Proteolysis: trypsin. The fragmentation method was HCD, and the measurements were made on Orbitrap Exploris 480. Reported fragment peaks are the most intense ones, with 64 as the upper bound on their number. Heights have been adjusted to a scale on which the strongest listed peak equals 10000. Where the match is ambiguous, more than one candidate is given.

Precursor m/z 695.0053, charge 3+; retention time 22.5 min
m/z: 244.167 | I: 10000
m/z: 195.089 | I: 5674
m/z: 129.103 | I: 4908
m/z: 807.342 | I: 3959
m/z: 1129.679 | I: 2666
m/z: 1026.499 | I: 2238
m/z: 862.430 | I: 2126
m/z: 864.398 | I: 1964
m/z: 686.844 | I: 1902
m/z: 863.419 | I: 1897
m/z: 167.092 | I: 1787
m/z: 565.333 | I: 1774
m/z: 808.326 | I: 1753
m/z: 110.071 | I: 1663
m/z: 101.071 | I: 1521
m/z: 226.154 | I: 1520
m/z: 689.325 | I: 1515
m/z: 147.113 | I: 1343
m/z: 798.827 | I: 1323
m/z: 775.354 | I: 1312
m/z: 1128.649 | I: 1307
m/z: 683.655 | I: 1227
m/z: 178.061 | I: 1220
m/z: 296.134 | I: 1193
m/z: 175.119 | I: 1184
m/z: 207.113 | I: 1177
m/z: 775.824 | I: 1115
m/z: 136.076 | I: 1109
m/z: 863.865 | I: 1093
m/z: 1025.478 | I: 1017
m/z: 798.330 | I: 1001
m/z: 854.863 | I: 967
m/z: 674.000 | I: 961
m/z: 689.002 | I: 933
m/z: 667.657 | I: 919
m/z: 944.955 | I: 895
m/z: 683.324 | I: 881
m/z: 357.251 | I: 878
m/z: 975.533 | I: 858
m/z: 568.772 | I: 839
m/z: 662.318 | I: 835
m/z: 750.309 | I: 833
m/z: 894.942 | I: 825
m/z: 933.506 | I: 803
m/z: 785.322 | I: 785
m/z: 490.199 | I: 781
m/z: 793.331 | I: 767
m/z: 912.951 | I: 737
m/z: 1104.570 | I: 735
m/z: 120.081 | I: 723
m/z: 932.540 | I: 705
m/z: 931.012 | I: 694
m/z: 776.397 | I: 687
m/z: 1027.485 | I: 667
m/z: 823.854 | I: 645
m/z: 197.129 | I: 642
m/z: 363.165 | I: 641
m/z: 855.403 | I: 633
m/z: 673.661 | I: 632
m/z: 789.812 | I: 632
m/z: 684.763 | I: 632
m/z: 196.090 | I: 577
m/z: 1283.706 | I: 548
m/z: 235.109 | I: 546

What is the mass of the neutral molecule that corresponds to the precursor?
That works out to 2081.994 Da: (m/z − 1.00728) × 3.

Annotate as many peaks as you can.
147.11 → y1
244.17 → y2
357.25 → y3
975.53 → y8
944.96 → y16 2+
195.09 → b2
296.13 → b3
785.32 → b7
490.20 → b9 2+
750.31 → b13 2+
807.34 → b14 2+
863.87 → b15 2+
129.10 → y1-H2O
226.15 → y2-H2O
912.95 → y16-CH4SO 2+
684.76 → b12-H2O 2+
798.33 → b14-H2O 2+
798.83 → b14-NH3 2+
854.86 → b15-H2O 2+
167.09 → a2
689.00 → p-H2O 3+
689.33 → p-NH3 3+
110.07 → imm(H)
136.08 → imm(Y)
196.09 → b2 isotope

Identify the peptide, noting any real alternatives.
GHTEM(+15.99)VNGHEYDLNLLPK (very high)

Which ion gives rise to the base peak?
At m/z 244.167: y2, corresponding to the last 2 residues (PK), charge 1+.

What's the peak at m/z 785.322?
It is b7 at m/z 785.322: the first 7 residues (GHTEMVN), charge 1+.

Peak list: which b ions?
b2, b3, b7, b9, b13, b14 and b15.